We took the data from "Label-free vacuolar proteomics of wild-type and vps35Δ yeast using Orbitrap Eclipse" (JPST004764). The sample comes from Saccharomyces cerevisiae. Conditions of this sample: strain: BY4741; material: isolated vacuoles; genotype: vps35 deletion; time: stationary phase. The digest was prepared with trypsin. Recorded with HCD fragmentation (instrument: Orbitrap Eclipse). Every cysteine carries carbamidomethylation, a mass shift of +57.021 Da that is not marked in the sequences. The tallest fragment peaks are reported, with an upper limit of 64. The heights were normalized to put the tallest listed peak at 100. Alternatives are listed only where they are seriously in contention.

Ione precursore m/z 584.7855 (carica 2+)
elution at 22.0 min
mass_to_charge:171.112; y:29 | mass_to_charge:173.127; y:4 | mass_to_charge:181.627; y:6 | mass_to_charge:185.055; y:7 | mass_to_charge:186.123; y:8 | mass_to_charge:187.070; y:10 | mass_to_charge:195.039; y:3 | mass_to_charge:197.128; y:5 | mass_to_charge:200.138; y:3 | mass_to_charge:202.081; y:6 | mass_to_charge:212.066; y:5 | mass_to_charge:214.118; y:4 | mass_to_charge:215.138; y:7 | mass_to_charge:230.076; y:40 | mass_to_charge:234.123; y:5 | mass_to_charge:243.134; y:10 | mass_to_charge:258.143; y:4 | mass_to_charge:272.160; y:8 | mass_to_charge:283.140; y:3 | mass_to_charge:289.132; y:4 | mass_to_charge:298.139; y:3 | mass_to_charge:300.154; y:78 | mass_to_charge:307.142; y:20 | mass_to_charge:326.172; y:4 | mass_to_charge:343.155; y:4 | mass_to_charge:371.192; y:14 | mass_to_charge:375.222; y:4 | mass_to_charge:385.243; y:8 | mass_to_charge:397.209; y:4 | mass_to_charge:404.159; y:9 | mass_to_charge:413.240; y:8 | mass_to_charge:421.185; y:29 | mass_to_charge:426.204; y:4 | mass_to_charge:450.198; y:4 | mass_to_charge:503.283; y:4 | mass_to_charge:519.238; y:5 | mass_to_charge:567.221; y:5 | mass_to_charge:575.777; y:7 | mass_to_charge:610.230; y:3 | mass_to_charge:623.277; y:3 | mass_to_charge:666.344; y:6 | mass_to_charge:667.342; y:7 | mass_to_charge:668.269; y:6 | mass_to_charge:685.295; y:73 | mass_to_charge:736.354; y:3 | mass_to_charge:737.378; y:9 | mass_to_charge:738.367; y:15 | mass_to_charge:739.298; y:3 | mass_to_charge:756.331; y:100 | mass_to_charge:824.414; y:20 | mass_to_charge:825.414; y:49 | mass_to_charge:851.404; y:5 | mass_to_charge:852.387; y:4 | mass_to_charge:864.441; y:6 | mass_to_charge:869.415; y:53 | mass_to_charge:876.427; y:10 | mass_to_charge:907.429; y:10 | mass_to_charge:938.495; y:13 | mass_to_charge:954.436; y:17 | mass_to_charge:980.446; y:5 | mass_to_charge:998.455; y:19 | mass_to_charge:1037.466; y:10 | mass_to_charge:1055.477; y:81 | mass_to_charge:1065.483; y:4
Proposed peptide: IGELATYNCK
ID confidence: 0.99
Competing matches: none found
Mods: only the fixed ones | Formula: C50H81N13O17S | Error: -2.5 ppm | Share of listed intensity explained: 68% | Bonds covered: 7 of 9 | Protein's organism: Saccharomyces cerevisiae | Precursor neutral mass: 1167.556 Da | Stretches of unproven order: T6-Y7, C9-K10
Fragment matches:
mass_to_charge:171.112; y:29; assignment:b(2) | mass_to_charge:173.127; y:4; assignment:? | mass_to_charge:181.627; y:6; assignment:? | mass_to_charge:185.055; y:7; assignment:? | mass_to_charge:186.123; y:8; assignment:? | mass_to_charge:187.070; y:10; assignment:internal GE | mass_to_charge:195.039; y:3; assignment:? | mass_to_charge:197.128; y:5; assignment:? | mass_to_charge:200.138; y:3; assignment:? | mass_to_charge:202.081; y:6; assignment:? | mass_to_charge:212.066; y:5; assignment:? | mass_to_charge:214.118; y:4; assignment:? | mass_to_charge:215.138; y:7; assignment:internal EL-CO | mass_to_charge:230.076; y:40; assignment:? | mass_to_charge:234.123; y:5; assignment:? | mass_to_charge:243.134; y:10; assignment:internal EL | mass_to_charge:258.143; y:4; assignment:? | mass_to_charge:272.160; y:8; assignment:a(3) | mass_to_charge:283.140; y:3; assignment:? | mass_to_charge:289.132; y:4; assignment:y(2)-H2O | mass_to_charge:298.139; y:3; assignment:? | mass_to_charge:300.154; y:78; assignment:b(3) | mass_to_charge:307.142; y:20; assignment:y(2) | mass_to_charge:326.172; y:4; assignment:? | mass_to_charge:343.155; y:4; assignment:y(5) 2+ | mass_to_charge:371.192; y:14; assignment:internal GELA | mass_to_charge:375.222; y:4; assignment:? | mass_to_charge:385.243; y:8; assignment:a(4) | mass_to_charge:397.209; y:4; assignment:? | mass_to_charge:404.159; y:9; assignment:y(3)-NH3 | mass_to_charge:413.240; y:8; assignment:b(4) | mass_to_charge:421.185; y:29; assignment:y(3) | mass_to_charge:426.204; y:4; assignment:y(7)-H2O 2+ | mass_to_charge:450.198; y:4; assignment:internal ATYN | mass_to_charge:503.283; y:4; assignment:? | mass_to_charge:519.238; y:5; assignment:y(9)-H2O 2+ | mass_to_charge:567.221; y:5; assignment:y(4)-NH3 | mass_to_charge:575.777; y:7; assignment:precursor-H2O 2+ | mass_to_charge:610.230; y:3; assignment:? | mass_to_charge:623.277; y:3; assignment:? | mass_to_charge:666.344; y:6; assignment:? | mass_to_charge:667.342; y:7; assignment:? | mass_to_charge:668.269; y:6; assignment:y(5)-NH3 | mass_to_charge:685.295; y:73; assignment:y(5) | mass_to_charge:736.354; y:3; assignment:? | mass_to_charge:737.378; y:9; assignment:? | mass_to_charge:738.367; y:15; assignment:? | mass_to_charge:739.298; y:3; assignment:y(6)-NH3 | mass_to_charge:756.331; y:100; assignment:y(6) | mass_to_charge:824.414; y:20; assignment:? | mass_to_charge:825.414; y:49; assignment:? | mass_to_charge:851.404; y:5; assignment:y(7)-H2O | mass_to_charge:852.387; y:4; assignment:y(7)-NH3 | mass_to_charge:864.441; y:6; assignment:? | mass_to_charge:869.415; y:53; assignment:y(7) | mass_to_charge:876.427; y:10; assignment:? | mass_to_charge:907.429; y:10; assignment:? | mass_to_charge:938.495; y:13; assignment:? | mass_to_charge:954.436; y:17; assignment:? | mass_to_charge:980.446; y:5; assignment:y(8)-H2O | mass_to_charge:998.455; y:19; assignment:y(8) | mass_to_charge:1037.466; y:10; assignment:y(9)-H2O | mass_to_charge:1055.477; y:81; assignment:y(9) | mass_to_charge:1065.483; y:4; assignment:?